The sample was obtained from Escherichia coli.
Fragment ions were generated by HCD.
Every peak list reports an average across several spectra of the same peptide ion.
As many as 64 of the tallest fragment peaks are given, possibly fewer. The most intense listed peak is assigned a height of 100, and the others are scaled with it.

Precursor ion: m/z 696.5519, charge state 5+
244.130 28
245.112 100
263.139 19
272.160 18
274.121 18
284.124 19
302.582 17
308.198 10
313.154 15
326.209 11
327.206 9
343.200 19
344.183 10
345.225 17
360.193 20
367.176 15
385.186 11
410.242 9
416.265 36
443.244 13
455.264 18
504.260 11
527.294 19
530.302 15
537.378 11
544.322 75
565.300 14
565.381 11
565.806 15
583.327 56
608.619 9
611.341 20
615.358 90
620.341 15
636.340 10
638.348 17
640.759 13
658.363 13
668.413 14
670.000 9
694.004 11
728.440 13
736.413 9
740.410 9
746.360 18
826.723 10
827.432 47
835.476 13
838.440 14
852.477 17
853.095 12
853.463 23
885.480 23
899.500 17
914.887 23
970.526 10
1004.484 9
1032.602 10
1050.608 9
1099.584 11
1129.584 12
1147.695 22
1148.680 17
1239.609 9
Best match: AMAPADVASIVVDEDKHTMDIAVEAGNLAQAIGR [good, 90%]
Modifications: none; Calculated monoisotopic mass: 3477.7232 Da; Matched intensity: 28%; Bond coverage: 9 of 33; From protein: Transcription termination/antitermination protein NusA (nusA, P0AFF6); Order not fixed by the main ion series: A1-A3, P4-V23, G26-N27, I32-R34
Peak assignments:
345.23,y3
416.27,y4
544.32,y5
615.36,y6
728.44,y7
899.50,y9
970.53,y10
1099.58,y11
274.12,b3
527.29,y5-NH3
740.41,y15-H2O^2
272.16,int ASI
284.12,int PAD